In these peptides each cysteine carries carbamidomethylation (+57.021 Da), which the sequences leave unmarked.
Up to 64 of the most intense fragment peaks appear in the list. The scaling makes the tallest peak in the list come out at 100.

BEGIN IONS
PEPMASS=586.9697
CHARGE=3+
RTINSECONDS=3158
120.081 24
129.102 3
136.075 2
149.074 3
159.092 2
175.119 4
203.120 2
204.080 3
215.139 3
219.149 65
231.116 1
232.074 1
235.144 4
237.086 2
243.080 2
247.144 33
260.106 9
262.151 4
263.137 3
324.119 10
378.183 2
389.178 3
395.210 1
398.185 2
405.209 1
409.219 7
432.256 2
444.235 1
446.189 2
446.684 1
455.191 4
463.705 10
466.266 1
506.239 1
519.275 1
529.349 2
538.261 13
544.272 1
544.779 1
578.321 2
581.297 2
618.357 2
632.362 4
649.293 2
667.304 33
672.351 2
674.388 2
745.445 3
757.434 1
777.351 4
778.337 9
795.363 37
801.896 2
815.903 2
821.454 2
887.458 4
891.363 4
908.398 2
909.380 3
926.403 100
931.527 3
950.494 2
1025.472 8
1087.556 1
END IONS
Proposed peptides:
* KACNVVHEFTDAVIR | 90%
Modified residues: only the fixed ones | Formula: C76H123N23O23S | Calculated mass: 1757.8883 Da | Precursor error: -0.6 ppm | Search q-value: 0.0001 | Protein: Leukotriene-B4 omega-hydroxylase 3 (Cyp4f14, Q9EP75) | Protein's organism: Mus musculus | Observed mass: 1757.887 Da | Residues the ladder does not order: A2-V6, T10-I14
Peaks accounted for:
Imm-F: 120.081
y1+: 175.119
b7++: 405.209
y14+++: 544.272
precursor-NH3+++: 581.297
b6+: 672.351
y6+: 674.388
y14++: 815.903
y7+: 821.454
y8+: 950.494
y9+: 1087.556
Probably co-isolated: FVMQEEFSR, charge 2, m/z 586.77; its peaks: b2+ 247.144, y2+ 262.151, b3+ 378.183, y3+ 409.219, y4+ 538.261, y5+ 667.304, y6+ 795.363, y7+ 926.403, y8+ 1025.472

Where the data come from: The analysed material came from Mus musculus. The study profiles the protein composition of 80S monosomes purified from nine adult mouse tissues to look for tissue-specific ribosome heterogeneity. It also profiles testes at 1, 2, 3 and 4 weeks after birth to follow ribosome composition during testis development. Sample conditions: material: liver; time: adult; extract: 80S ribosome (monosome) proteins. The peptides come from proteins digested with trypsin. Recorded with HCD fragmentation (instrument: Orbitrap Fusion Lumos).